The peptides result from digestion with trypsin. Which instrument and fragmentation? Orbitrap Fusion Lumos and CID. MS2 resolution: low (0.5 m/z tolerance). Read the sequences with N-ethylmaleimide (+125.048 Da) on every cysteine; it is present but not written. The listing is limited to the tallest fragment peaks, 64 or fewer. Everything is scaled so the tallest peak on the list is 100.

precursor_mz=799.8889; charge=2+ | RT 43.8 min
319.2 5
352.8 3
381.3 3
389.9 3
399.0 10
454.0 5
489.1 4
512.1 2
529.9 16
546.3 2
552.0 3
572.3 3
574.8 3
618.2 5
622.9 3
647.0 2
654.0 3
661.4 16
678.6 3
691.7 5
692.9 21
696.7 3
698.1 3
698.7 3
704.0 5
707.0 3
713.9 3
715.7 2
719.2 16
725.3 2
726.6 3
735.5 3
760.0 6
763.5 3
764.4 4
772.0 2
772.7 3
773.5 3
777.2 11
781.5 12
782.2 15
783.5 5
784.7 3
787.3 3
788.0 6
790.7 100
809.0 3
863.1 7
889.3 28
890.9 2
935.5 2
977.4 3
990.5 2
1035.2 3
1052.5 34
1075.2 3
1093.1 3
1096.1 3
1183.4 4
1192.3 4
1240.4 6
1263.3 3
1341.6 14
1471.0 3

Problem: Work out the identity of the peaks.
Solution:
* 489.1 = y5+
* 618.2 = y6+ +E
* 719.2 = y7+ +T
* 889.3 = y9+ +VA
* 1052.5 = y10+ +Y
* 1183.4 = y11+ +M
* 1240.4 = y12+ +G
* 1341.6 = y13+ +T
* 399.0 = b4-NH3+
* 529.9 = b5-NH3+
* 863.1 = b8-NH3+
* 1192.3 = b11-NH3+
* 790.7 = prec-H2O++

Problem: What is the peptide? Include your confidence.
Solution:
1. QETGMYVATEVATAK (99%)

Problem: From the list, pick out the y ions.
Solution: y5, y6, y7, y9, y10, y11, y12 and y13.

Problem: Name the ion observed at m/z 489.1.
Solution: m/z 489.1 is labelled y5+, which refers to the last 5 residues (VATAK), charge 1+.

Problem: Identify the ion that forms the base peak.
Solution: That peak, m/z 790.7, is prec-H2O++: the whole peptide after loss of water.